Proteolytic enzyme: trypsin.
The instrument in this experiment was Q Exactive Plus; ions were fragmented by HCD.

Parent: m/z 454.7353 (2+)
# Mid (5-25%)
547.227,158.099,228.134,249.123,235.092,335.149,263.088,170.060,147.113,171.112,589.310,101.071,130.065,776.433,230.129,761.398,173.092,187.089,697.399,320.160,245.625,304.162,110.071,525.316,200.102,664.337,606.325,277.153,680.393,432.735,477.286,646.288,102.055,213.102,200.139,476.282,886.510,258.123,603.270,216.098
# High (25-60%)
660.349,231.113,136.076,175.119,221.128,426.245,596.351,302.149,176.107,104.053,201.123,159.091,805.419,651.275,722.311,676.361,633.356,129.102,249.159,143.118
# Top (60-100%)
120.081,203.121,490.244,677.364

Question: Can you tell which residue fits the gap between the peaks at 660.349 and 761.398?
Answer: Gap 101.049: threonine (T), residue mass 101.048.

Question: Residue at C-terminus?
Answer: Arginine (R).

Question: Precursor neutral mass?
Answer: Take the m/z, subtract 1.00728, multiply what remains by 2, and you get 907.456 Da.

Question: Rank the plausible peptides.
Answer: FTAVPM[+15.9949]AR
Confidence: confident, 99%

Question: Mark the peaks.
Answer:
120.08,imm F
490.24,y(4)
660.35,y(6)
231.11,b(2)-H2O
175.12,y(1)
221.13,a(2)
426.25,y(4)-CH4SO
596.35,y(6)-CH4SO
302.15,b(3)-H2O
104.05,imm M
249.12,b(2)
589.31,y(5)
761.40,y(7)
697.40,y(7)-CH4SO
320.16,b(3)
245.63,y(4)++
525.32,y(5)-CH4SO

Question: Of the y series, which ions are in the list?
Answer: y1, y4, y5, y6 and y7.